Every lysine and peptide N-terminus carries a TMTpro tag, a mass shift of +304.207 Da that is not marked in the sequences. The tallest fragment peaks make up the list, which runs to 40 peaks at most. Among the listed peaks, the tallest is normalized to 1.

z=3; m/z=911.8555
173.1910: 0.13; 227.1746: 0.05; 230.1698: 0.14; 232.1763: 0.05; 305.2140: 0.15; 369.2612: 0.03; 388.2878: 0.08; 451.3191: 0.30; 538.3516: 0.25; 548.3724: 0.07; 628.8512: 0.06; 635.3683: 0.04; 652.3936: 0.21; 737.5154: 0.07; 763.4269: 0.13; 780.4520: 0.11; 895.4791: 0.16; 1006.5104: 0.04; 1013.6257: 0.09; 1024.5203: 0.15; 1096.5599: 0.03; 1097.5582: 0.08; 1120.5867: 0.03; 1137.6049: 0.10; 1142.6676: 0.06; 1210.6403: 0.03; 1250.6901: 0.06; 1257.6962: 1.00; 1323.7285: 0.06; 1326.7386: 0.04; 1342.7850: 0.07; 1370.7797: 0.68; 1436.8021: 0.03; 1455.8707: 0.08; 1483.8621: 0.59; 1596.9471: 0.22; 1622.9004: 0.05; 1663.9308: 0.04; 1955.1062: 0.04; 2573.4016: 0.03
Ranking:
#1 KFEEDLLLLEDQNSK, probability 99%
Precursor error: +1.1 ppm | Backbone bonds with an ion: 13 of 14 | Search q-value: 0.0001 | Source protein: Myosin-14 (Myh14, Q6URW6) | Position in protein: 1003-1017 | Order taken from the database: F2-E3
Assignments:
- b5, 1257.70
- b6, 1370.78
- b7, 1483.86
- y1, 451.32
- y2, 538.35
- b8, 1596.95
- y3, 652.39
- y5, 895.48
- tag ion, 305.21
- y6, 1024.52
- y4-NH3, 763.43
- y4, 780.45
- y7, 1137.60
- b3, 1013.63
- a7, 1455.87
- a6, 1342.79
- b1, 737.52
- y8, 1250.69
- b4, 1142.67
- int. LL, 227.17
- y6-H2O, 1006.51
- y3-NH3, 635.37
- b1^2+, 369.26
- y7-NH3, 1120.59

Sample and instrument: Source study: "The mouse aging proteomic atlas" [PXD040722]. Sample from Mus musculus. Experimental condition: strain: C57BL/6J; genotype: wild type; mixed in run: ages 6, 15, 24 and 30 months. Enzymatic digestion was performed using trypsin. The spectra were recorded on Orbitrap Fusion Lumos.